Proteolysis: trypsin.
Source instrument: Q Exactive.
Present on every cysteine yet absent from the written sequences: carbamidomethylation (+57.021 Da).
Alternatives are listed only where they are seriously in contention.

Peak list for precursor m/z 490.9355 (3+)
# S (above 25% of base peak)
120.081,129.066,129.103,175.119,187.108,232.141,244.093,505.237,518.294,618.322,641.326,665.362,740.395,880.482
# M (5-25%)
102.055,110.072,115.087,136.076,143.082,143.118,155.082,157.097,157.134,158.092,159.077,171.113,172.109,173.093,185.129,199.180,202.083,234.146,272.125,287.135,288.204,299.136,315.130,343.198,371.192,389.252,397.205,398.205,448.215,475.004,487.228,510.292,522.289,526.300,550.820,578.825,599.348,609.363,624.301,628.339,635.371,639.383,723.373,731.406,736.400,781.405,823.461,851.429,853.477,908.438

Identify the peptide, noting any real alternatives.
DVKPSNVLIGTDGR (confidence 99%)

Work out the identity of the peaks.
y(1)-NH3	158.092
y(1)	175.119
a(2)	187.108
y(2)	232.141
int(PSN)	299.136
b(3)	343.198
int(PSNV)	398.205
y(4)	448.215
y(5)-H2O	487.228
y(5)	505.237
y(6)	618.322
b(6)-NH3	624.301
b(6)	641.326
b(7)-NH3	723.373
y(7)	731.406
b(7)	740.395
b(8)	853.477
Probably co-isolated: VGDVVLYSK, charge 2, m/z 490.28; its peaks: b(2) 157.097, y(2) 234.146, b(3) 272.125, b(4) 371.192, y(3) 397.205, y(4) 510.292, y(5) 609.363, y(7) 823.461, y(8) 880.482